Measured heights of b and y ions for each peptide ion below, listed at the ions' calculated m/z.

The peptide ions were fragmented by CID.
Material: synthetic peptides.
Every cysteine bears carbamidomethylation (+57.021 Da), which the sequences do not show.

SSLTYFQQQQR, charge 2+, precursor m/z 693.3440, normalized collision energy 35
288.155;2% b3
303.178;13% y2
344.180;2% y5++
389.203;14% b4
417.714;2% y6++
431.236;29% y3
499.246;7% y7++
549.770;28% y8++
552.266;11% b5
559.295;45% y4
606.312;33% y9++
649.828;3% y10++
687.353;31% y5
699.335;4% b6
827.393;12% b7
834.422;100% y6
955.452;14% b8
997.485;51% y7
1083.510;13% b9
1098.533;23% y8
1211.569;13% b10

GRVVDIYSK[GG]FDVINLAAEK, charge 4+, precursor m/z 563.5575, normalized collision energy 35
266.160;1% y5++
320.692;4% b6++
323.182;4% y6++
347.193;6% y3
379.724;7% y7++
402.224;10% b7++
412.267;1% b4
418.230;17% y4
427.231;1% b10+++
429.258;2% y8++
445.740;6% b8++
465.574;1% b11+++
483.596;4% y12+++
486.772;1% y9++
498.596;8% b12+++
527.294;10% b5
531.314;12% y5
536.291;20% b13+++
537.951;21% y13+++
574.305;6% b14+++
575.645;3% y14+++
612.000;14% b15+++
613.988;1% y15+++
635.679;5% b16+++
640.378;18% b6
645.357;46% y6
647.011;3% y16+++
659.358;3% b17+++
680.033;2% y17+++
681.375;7% y11++
697.857;11% b11++
702.372;2% b18+++
724.891;44% y12++
732.067;3% y18+++
747.391;100% b12++
758.441;8% y7
803.933;22% b13++
806.422;6% y13++
857.509;2% y8
860.954;5% b14++

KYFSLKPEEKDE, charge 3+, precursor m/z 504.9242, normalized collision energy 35
148.060;2% y1
263.087;2% y2
292.166;2% b2
373.664;40% y6++
391.182;2% y3
437.711;3% y7++
439.234;2% b3
494.253;5% y8++
497.274;2% b8++
520.225;4% y4
526.266;1% b4
537.769;7% y9++
561.795;2% b9++
611.304;46% y10++
625.843;3% b10++
639.350;10% b5
649.268;2% y5
683.356;25% b11++
692.835;100% y11++
746.320;24% y6
767.445;8% b6
874.415;2% y7
1074.531;2% y9

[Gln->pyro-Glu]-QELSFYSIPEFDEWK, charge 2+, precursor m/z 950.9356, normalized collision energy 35
333.192;11% y2
354.166;9% b3
441.198;5% b4
462.235;12% y3
475.716;1% y7++
532.258;3% y8++
575.774;2% y9++
577.262;13% y4
588.266;34% b5
657.306;8% y10++
724.330;48% y5
730.840;5% y11++
751.330;99% b6
774.356;11% y12++
830.898;7% y13++
838.362;100% b7
853.373;9% y6
895.420;10% y14++
1048.499;2% b9
1063.510;12% y8
1150.542;28% y9
1177.541;2% b10
1313.605;22% y10
1324.610;5% b11
1439.637;1% b12
1460.673;1% y11
1568.679;3% b13
1754.758;5% b14

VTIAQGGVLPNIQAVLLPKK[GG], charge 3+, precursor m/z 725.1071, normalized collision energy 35
261.156;3% y1
314.207;3% b3
356.739;3% y5++
385.245;8% b4
389.251;3% y2
486.303;48% y3
505.821;2% y8++
513.303;11% b5
562.364;1% y9++
570.325;3% b6
599.388;34% y4
619.385;2% y10++
627.346;4% b7
667.911;35% y11++
712.472;33% y5
773.988;6% y13++
802.498;25% y14++
811.540;16% y6
831.009;100% y15++
839.499;16% b9
882.577;16% y7
895.038;49% y16++
930.557;53% y17++
936.551;2% b10
957.083;5% b19++
987.099;26% y18++
1010.636;4% y8
1050.594;3% b11
1163.678;7% b12
1334.815;3% y11
1362.774;1% b14

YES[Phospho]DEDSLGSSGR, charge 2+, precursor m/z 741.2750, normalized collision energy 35
232.140;3% y2
293.113;15% b2
319.172;17% y3
406.204;19% y4
460.112;6% b3
463.226;100% y5
575.138;9% b4
576.310;27% y6
595.222;2% y11++
659.743;4% y12++
663.342;43% y7
704.181;12% b5
778.369;34% y8
819.208;22% b6
906.240;5% b7
907.412;21% y9
1019.324;8% b8
1022.439;13% y10
1076.346;5% b9
1163.378;3% b10
1189.437;29% y11

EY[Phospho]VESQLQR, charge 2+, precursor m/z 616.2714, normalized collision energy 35
175.119;9% y1
272.664;3% y4++
303.178;44% y2
316.180;1% y5++
373.080;27% b2
380.701;2% y6++
416.262;79% y3
430.235;5% y7++
472.148;12% b3
544.320;41% y4
551.750;10% y8++
601.191;21% b4
631.352;100% y5
688.223;4% b5
760.395;54% y6
816.281;9% b6
859.463;38% y7
929.365;10% b7
1057.424;20% b8
1102.493;1% y8

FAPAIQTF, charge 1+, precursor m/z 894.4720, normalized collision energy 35
387.203;3% b4
395.193;5% y3
500.287;16% b5
508.277;2% y4
628.345;19% b6
676.366;100% y6
729.393;25% b7
747.404;4% y7

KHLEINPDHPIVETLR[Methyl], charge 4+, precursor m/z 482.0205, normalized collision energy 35
189.135;2% y1
254.648;2% b4++
266.161;4% b2
302.219;3% y2
311.190;7% b5++
316.192;2% y5++
326.863;1% y8+++
362.189;2% b9+++
368.211;13% b6++
379.245;4% b3
394.540;1% b10+++
397.556;24% y10+++
403.266;14% y3
416.737;3% b7++
421.261;38% y7++
432.235;25% b11+++
435.570;6% y11+++
465.258;14% b12+++
473.265;18% y12+++
489.790;2% y8++
508.288;8% b4
532.309;15% y4
541.954;2% b14+++
542.780;30% b9++
547.304;4% y9++
553.974;4% y14+++
591.307;3% b10++
595.830;100% y10++
599.660;6% y15+++
621.372;7% b5
631.377;29% y5
647.849;5% b11++
652.852;25% y11++
697.383;4% b12++
709.394;5% y12++
735.415;4% b6
761.904;2% b13++
841.514;5% y7

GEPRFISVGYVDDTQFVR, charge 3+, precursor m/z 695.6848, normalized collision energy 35
274.187;7% y2
275.161;2% y4++
394.208;1% b7++
421.256;20% y3
440.225;2% b4
443.743;3% b8++
472.253;7% b9++
490.246;17% y8++
549.314;13% y4
553.785;59% b10++
571.777;12% y9++
587.294;4% b5
600.288;13% y10++
603.319;59% b11++
649.822;7% y11++
650.362;18% y5
660.833;19% b12++
700.378;10% b6
718.346;16% b13++
765.389;19% y6
768.870;21% b14++
787.410;7% b7
823.415;3% y14++
832.899;38% b15++
880.416;92% y7
886.478;18% b8
901.465;4% y15++
906.434;36% b16++
943.500;13% b9
949.992;8% y16++
955.968;100% b17++
979.484;28% y8
1106.563;15% b10
1142.548;5% y9
1199.569;8% y10
1205.631;2% b11

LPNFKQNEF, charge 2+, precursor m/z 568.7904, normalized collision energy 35
166.086;2% y1
211.144;3% b2
325.187;2% b3
409.172;1% y3
421.730;2% b7++
463.722;7% y7++
472.255;16% b4
486.251;19% b8++
512.248;100% y8++
537.230;4% y4
600.350;3% b5
665.325;9% y5
728.409;3% b6
812.394;7% y6
842.452;5% b7
926.437;15% y7
971.495;6% b8
1023.489;4% y8